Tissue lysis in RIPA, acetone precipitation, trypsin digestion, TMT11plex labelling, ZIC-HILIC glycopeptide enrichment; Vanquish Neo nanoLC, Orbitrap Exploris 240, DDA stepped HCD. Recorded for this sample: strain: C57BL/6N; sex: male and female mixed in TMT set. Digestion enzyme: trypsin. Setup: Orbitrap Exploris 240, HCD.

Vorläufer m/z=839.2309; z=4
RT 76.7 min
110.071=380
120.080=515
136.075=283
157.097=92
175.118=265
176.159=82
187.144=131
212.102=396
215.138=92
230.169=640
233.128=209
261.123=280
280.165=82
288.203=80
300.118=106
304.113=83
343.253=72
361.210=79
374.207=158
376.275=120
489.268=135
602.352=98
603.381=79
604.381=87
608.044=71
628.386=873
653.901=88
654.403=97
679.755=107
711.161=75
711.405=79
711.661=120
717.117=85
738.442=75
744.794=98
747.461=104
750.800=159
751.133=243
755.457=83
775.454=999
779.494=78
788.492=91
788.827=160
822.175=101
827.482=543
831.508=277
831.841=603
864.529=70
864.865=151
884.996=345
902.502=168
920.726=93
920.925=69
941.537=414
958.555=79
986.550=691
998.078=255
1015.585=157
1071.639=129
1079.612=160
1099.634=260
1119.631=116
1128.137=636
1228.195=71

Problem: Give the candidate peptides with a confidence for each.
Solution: [TMT6plex]-LGLDFPNLPYLIDGSHK[TMT6plex]ITQSNAILR
Confidence: 99%
Next best: none found

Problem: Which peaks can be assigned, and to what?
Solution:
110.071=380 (imm H)
120.080=515 (imm F)
136.075=283 (imm Y)
157.097=92 (?)
175.118=265 (y1)
176.159=82 (?)
187.144=131 (internal-IT-CO)
212.102=396 (internal-PN)
215.138=92 (internal-IT)
230.169=640 (tag ion)
233.128=209 (internal-PY-CO)
261.123=280 (internal-PY)
280.165=82 (?)
288.203=80 (y2)
300.118=106 (?)
304.113=83 (?)
343.253=72 (b1)
361.210=79 (?)
374.207=158 (internal-LPY)
376.275=120 (?)
489.268=135 (?)
602.352=98 (?)
603.381=79 (?)
604.381=87 (?)
608.044=71 (?)
628.386=873 (b4)
653.901=88 (?)
654.403=97 (?)
679.755=107 (?)
711.161=75 (?)
711.405=79 (?)
711.661=120 (?)
717.117=85 (?)
738.442=75 (?)
744.794=98 (?)
747.461=104 (a5)
750.800=159 (?)
751.133=243 (?)
755.457=83 (y11++)
775.454=999 (b5)
779.494=78 (?)
788.492=91 (?)
788.827=160 (?)
822.175=101 (?)
827.482=543 (y13++)
831.508=277 (?)
831.841=603 (?)
864.529=70 (?)
864.865=151 (?)
884.996=345 (y14++)
902.502=168 (y8)
920.726=93 (?)
920.925=69 (?)
941.537=414 (y15++)
958.555=79 (a7)
986.550=691 (b7)
998.078=255 (y16++)
1015.585=157 (y9)
1071.639=129 (a8)
1079.612=160 (y17++)
1099.634=260 (b8)
1119.631=116 (y18-NH3++)
1128.137=636 (y18++)
1228.195=71 (?)

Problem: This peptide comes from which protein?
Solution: Glutathione S-transferase Mu 4 (Gstm4, Q8R5I6), residues 53 to 78; the same sequence is also encoded elsewhere (other genes: 3).

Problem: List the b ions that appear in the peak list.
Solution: b1, b4, b5, b7 and b8.

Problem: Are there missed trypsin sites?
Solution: The sequence shows 1: after K17.